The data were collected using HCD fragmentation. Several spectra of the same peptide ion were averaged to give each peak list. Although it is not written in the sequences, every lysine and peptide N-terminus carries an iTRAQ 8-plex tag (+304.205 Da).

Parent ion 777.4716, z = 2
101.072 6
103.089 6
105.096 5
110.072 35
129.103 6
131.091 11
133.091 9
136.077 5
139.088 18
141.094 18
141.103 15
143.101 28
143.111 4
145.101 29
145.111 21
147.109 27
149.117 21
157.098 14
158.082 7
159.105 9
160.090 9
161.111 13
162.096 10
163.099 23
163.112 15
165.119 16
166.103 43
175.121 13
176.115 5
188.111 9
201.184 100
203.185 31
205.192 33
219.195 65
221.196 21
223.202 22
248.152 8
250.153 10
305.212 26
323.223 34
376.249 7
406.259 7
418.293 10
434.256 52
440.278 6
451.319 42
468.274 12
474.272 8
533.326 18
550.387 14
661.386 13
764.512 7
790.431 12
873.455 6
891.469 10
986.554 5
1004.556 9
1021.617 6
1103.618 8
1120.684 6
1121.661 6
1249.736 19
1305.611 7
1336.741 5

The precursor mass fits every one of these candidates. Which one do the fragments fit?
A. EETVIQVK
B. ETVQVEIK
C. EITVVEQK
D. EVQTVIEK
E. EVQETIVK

Chosen: E (EVQETIVK). For the b and y ions, the match counts are 6 for A, 4 for B, 4 for C, 7 for D and 12 for E.

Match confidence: 99%
Peak annotations:
- 451.319: y(1)
- 550.387: y(2)
- 764.512: y(4)
- 1021.617: y(6)
- 1120.684: y(7)
- 434.256: b(1)
- 533.326: b(2)
- 661.386: b(3)
- 790.431: b(4)
- 891.469: b(5)
- 1004.556: b(6)
- 1103.618: b(7)
- 873.455: b(5)-H2O
- 986.554: b(6)-H2O
- 406.259: a(1)
- 101.072: Q immonium
- 305.212: tag ion